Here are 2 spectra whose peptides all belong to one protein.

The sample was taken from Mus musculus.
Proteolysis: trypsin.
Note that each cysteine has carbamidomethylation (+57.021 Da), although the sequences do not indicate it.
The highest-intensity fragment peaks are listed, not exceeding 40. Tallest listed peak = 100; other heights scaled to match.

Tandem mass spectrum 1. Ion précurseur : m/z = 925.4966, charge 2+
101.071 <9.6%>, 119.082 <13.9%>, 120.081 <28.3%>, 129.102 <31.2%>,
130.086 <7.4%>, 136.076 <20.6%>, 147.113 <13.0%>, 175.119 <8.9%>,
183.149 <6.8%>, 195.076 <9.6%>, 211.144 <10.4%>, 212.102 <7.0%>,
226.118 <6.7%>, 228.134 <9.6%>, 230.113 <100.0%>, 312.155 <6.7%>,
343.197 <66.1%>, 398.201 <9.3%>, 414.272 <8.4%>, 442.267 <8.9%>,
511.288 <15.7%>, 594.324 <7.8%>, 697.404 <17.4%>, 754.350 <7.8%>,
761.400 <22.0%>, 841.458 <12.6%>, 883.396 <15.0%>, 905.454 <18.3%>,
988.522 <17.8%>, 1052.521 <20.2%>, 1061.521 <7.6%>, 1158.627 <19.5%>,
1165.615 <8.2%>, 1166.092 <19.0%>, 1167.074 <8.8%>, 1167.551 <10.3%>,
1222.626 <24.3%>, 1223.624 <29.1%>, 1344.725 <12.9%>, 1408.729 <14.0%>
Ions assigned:
immonium Q	101.071
immonium F	120.081
y1-H2O	129.102
y1-NH3	130.086
y1	147.113
b2-H2O	212.102
b2	230.113
b3	343.197
a4	414.272
b4	442.267
b5-H2O	511.288
y6-CH4SO	697.404
y6	761.400
y8-CH4SO	841.458
y8	905.454
y9-CH4SO	988.522
y9	1052.521
y11-CH4SO	1158.627
y10	1165.615
y11	1222.626
y11 13C	1223.624
y13-CH4SO	1344.725
y13	1408.729
Candidate sequences:
1. TQLVSVGIFGSPWM(ox)ALK (0.99)
Likely interfering peptide: LNKPFLFDTKPLIVQYEVNFQNGIECGGAYVK (4+, m/z 926.23): b2 228.134, y6 594.324, y7 754.350, y8 883.396, y11 1167.551

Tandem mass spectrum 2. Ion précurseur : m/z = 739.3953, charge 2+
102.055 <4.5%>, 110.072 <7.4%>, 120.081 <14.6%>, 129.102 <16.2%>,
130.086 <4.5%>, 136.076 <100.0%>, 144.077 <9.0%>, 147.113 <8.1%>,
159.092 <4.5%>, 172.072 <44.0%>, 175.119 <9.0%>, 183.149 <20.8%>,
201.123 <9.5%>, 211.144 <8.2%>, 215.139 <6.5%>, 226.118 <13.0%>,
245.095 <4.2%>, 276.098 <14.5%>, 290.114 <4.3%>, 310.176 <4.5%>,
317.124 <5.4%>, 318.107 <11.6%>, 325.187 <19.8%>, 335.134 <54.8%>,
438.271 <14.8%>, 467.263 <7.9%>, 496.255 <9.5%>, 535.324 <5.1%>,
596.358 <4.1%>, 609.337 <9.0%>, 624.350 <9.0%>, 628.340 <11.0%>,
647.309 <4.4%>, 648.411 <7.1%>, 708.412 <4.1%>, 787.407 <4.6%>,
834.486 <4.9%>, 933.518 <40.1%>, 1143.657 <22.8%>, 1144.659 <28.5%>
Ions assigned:
y1-H2O	129.102
y1-NH3	130.086
immonium Y	136.076
a2	144.077
y1	147.113
immonium W	159.092
b2	172.072
int. PI-CO	183.149
int. PI	211.144
int. PQ	226.118
y2	310.176
b3-H2O	317.124
b3-NH3	318.107
int. PQV	325.187
b3	335.134
int. IPQV	438.271
y7(2+)	467.263
y3	496.255
int. PIPQV	535.324
y4	609.337
int. PQVLW	624.350
int. PIPQVL	648.411
y5	708.412
int. PQVLWY	787.407
y7	933.518
y9	1143.657
y9 13C	1144.659
Candidate sequences:
1. NGYPIPQVLWYK (0.99)

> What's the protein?
Cell surface glycoprotein MUC18 (Mcam, Q8R2Y2).

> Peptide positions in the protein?
NGYPIPQVLWYK (167-178), TQLVSVGIFGSPWMALK (422-438).

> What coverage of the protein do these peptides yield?
Of the 648 residues in the protein, the peptides cover 29, or 4%.